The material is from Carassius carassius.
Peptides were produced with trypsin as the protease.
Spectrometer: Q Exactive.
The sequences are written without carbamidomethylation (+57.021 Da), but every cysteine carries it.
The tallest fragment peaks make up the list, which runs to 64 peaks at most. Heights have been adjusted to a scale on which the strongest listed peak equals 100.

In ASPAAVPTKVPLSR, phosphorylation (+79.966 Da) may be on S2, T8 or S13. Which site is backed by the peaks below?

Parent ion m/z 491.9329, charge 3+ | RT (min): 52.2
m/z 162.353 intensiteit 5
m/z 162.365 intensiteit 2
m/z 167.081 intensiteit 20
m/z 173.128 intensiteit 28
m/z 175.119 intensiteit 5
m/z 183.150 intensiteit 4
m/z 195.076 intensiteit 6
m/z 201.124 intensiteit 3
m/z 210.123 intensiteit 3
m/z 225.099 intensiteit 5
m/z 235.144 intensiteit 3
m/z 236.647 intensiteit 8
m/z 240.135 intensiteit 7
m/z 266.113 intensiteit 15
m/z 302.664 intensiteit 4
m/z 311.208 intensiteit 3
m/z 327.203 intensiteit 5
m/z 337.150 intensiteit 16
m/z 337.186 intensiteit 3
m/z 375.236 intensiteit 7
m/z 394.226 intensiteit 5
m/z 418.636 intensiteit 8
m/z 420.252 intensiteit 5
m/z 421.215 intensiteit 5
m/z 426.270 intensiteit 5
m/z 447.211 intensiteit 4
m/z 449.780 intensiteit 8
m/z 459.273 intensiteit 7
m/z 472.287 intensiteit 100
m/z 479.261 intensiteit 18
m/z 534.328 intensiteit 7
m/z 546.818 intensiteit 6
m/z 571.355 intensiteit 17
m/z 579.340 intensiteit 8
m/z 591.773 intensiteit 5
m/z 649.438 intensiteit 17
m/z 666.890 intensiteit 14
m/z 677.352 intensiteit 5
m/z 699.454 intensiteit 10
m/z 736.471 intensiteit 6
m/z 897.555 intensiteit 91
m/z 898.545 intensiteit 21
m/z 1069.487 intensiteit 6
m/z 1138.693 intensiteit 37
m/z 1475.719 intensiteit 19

The modification sits at S2, so the peptide is AS[Phospho]PAAVPTKVPLSR. The observation of y10++ at 534.328, y8 at 897.555 and y11 at 1138.693 is consistent with S2 and inconsistent with T8. y4 at 472.287, y8 at 897.555 and y11 at 1138.693: consistent with S2, not with S13.

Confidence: 0.99
Annotated peaks: 175.119 y1; 375.236 y3; 472.287 y4; 236.647 y4++; 571.355 y5; 699.454 y6; 897.555 y8; 534.328 y10++; 1138.693 y11; 479.261 b6-H3PO4; 677.352 b8-H3PO4; 459.273 parent-H3PO4+++; 173.128 int LS-CO; 201.124 int LS; 240.135 int PAA; 327.203 int PTK; 426.270 int VPTK